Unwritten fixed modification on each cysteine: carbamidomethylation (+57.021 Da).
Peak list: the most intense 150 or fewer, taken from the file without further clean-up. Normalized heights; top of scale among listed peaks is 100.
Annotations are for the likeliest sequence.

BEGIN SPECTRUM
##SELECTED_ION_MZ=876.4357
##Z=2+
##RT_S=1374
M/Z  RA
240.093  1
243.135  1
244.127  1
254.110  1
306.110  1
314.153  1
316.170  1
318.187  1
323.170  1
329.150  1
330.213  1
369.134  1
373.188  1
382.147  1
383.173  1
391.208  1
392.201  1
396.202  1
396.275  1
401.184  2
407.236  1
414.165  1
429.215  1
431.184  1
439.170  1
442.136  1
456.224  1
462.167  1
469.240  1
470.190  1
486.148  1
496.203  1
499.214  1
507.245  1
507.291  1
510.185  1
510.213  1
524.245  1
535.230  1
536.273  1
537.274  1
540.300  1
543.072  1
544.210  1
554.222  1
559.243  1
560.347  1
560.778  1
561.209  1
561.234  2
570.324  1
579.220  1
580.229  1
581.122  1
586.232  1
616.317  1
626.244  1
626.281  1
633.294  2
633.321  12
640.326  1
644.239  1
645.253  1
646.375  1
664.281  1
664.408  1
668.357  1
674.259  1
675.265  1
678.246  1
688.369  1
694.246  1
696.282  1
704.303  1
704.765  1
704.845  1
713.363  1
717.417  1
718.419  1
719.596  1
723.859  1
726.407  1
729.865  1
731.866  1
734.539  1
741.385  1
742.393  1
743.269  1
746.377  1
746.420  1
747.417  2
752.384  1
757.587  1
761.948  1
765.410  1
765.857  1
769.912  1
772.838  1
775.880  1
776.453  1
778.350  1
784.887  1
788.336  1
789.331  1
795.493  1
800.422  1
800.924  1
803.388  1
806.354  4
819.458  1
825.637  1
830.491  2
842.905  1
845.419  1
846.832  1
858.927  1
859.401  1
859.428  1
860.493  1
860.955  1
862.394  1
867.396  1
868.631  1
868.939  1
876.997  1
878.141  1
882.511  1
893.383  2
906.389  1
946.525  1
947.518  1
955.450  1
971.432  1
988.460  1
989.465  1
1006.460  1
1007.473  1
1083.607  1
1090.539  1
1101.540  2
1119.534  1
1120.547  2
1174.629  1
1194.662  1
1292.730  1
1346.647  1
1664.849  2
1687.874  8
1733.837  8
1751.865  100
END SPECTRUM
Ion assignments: 407.236 y3, 536.273 y4, 633.321 y5, 746.420 y6, 946.525 y8, 1664.849 y14, 579.220 b5, 806.354 b7, 893.383 b8, 1006.460 b9, 1119.534 b10, 795.493 y7-CH4SO, 731.866 y12-H2O 2+, 775.880 y13-NH3 2+, 254.110 b3-H2O, 401.184 b4-H2O, 561.209 b5-H2O, 675.265 b6-H2O, 788.336 b7-H2O, 789.331 b7-NH3, 988.460 b9-H2O, 1101.540 b10-H2O, 244.127 a3, 778.350 a7, 1751.865 p, 537.274 y4 13C
Best hit: SPSFCNLSILPELM(ox)K (prob. 0.90)
Formula: C77H126N18O24S2
Cleavages seen: 8 of 14
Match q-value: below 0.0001
Taxon: Akkermansia muciniphila
Measured neutral mass: 1750.857 Da
Likely interfering peptide: MTDNVTNFLASGIEIK, charge 2, m/z 876.94; its peaks: 462.167 b4, 561.234 b5, 646.375 y6, 717.417 y7

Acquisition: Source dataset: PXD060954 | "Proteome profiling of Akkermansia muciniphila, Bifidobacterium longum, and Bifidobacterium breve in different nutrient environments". Source species: Akkermansia muciniphila ATCC BAA-835. Recorded for this sample: strain: ATCC BAA-835; treatment: monoculture; medium: BHI base medium; material: cell pellet; time: 24 h. Digested with trypsin. The instrument in this experiment was timsTOF Pro.